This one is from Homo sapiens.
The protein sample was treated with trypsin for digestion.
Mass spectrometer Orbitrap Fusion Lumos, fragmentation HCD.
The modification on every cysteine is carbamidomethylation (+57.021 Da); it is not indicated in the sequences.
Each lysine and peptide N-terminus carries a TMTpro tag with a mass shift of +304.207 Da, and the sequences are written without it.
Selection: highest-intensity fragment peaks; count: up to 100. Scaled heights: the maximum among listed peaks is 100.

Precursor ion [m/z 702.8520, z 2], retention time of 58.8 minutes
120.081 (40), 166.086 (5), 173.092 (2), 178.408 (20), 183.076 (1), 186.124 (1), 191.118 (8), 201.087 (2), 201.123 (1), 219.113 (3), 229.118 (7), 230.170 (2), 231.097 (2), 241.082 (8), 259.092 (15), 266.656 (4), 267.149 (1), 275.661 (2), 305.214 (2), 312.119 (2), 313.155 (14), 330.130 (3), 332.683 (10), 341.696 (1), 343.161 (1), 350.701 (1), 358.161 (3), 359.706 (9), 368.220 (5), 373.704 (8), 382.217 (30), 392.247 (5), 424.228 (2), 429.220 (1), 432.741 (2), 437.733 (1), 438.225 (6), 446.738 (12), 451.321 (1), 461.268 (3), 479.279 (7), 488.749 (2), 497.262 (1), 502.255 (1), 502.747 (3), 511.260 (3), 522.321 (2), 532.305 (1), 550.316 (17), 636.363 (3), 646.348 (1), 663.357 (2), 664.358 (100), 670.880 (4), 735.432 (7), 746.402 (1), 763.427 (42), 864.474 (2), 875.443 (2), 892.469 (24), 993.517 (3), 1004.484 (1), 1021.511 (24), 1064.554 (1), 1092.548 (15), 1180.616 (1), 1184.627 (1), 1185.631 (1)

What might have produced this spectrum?
SSANVEEAFF [99%]

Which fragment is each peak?
166.086: y1, 313.155: y2, 392.247: b1, 479.279: b2, 550.316: b3, 664.358: b4, 763.427: b5, 892.469: b6, 1021.511: b7, 1092.548: b8, 461.268: b2-H2O, 532.305: b3-H2O, 646.348: b4-H2O, 746.402: b5-NH3, 875.443: b6-NH3, 1004.484: b7-NH3, 522.321: a3, 636.363: a4, 735.432: a5, 864.474: a6, 993.517: a7, 1064.554: a8, 173.092: int(EA-CO), 183.076: int(EA-H2O), 191.118: int(AF-CO), 201.087: int(EA), 201.123: int(VE-CO), 219.113: int(AF), 229.118: int(VE), 231.097: int(EE-CO), 241.082: int(EE-H2O), 259.092: int(EE), 312.119: int(EEA-H2O), 330.130: int(EEA), 343.161: int(NVE), 358.161: int(VEE), 120.081: imm(F), 305.214: tag ion

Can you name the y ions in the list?
y1 and y2.